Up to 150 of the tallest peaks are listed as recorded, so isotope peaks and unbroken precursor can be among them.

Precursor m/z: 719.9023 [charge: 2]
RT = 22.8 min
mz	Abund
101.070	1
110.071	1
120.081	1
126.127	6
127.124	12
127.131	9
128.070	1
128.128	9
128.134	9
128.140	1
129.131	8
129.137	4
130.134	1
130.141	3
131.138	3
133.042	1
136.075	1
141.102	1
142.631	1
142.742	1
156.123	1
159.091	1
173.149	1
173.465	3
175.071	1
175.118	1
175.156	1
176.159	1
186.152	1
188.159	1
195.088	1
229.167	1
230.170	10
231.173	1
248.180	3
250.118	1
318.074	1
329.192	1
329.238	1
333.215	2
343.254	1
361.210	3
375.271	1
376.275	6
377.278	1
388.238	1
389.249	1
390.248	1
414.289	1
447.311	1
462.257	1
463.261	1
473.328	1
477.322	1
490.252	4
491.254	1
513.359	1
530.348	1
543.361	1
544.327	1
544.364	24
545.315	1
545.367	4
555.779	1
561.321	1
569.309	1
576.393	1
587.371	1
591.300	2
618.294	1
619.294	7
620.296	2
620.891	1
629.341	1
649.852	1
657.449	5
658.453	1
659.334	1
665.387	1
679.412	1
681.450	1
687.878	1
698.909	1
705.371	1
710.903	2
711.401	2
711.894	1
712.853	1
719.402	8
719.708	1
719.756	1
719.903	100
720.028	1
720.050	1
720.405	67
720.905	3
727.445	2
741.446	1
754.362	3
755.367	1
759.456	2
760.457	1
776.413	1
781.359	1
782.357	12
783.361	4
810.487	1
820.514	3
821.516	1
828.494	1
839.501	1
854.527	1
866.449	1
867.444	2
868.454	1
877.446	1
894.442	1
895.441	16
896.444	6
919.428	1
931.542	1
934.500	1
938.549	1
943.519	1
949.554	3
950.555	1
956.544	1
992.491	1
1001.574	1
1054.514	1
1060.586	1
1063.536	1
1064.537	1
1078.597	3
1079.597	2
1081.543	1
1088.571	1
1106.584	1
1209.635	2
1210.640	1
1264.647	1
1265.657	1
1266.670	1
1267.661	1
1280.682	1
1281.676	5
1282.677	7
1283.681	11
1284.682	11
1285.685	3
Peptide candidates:
1. (tmt)-MEEYLPAK(tmt) [confident, 99%]
Precursor error: -3.0 ppm; Share of listed intensity explained: 78%; Observed mass: 1437.790 Da
Fragment ions: [(126.127, "reporter"), (127.124, "reporter"), (127.131, "reporter"), (128.128, "reporter"), (128.134, "reporter"), (128.140, "reporter"), (129.131, "reporter"), (129.137, "reporter"), (130.134, "reporter"), (130.141, "reporter"), (131.138, "reporter"), (136.075, "Y immonium"), (230.170, "intact tag"), (231.173, "intact tag M+1"), (333.215, "a1"), (361.210, "b1"), (376.275, "y1"), (377.278, "y1 M+1"), (447.311, "y2"), (462.257, "a2"), (463.261, "a2 M+1"), (490.252, "b2"), (491.254, "b2 M+1"), (544.364, "y3"), (545.367, "y3 M+1"), (591.300, "a3"), (619.294, "b3"), (620.296, "b3 M+1"), (657.449, "y4"), (658.453, "y4 M+1"), (710.903, "precursor-H2O++"), (711.401, "precursor-H2O++ M+1"), (719.903, "precursor++"), (720.405, "precursor++ M+1"), (720.905, "precursor++ M+2"), (754.362, "a4"), (755.367, "a4 M+1"), (782.357, "b4"), (783.361, "b4 M+1"), (820.514, "y5"), (821.516, "y5 M+1"), (867.444, "a5"), (868.454, "a5 M+1"), (895.441, "b5"), (896.444, "b5 M+1"), (931.542, "y6-H2O"), (949.554, "y6"), (950.555, "y6 M+1"), (992.491, "b6"), (1060.586, "y7-H2O"), (1063.536, "b7"), (1064.537, "b7 M+1"), (1078.597, "y7"), (1079.597, "y7 M+1")]

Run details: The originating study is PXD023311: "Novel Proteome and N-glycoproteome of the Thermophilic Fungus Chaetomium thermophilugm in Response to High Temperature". This sample is of Thermochaetoides thermophila origin. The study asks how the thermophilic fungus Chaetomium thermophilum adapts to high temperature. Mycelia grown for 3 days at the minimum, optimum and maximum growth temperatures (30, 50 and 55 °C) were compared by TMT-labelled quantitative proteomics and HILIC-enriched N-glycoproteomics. Experimental condition: strain: CGMCC 3.17990; material: mycelium; medium: CCM medium; time: 3 days growth; temperature: 30, 50 and 55 °C mixed in one TMT set; fraction: 1. Enzymatic digestion was performed using trypsin. Mass spectrometer Q Exactive Plus, fragmentation HCD.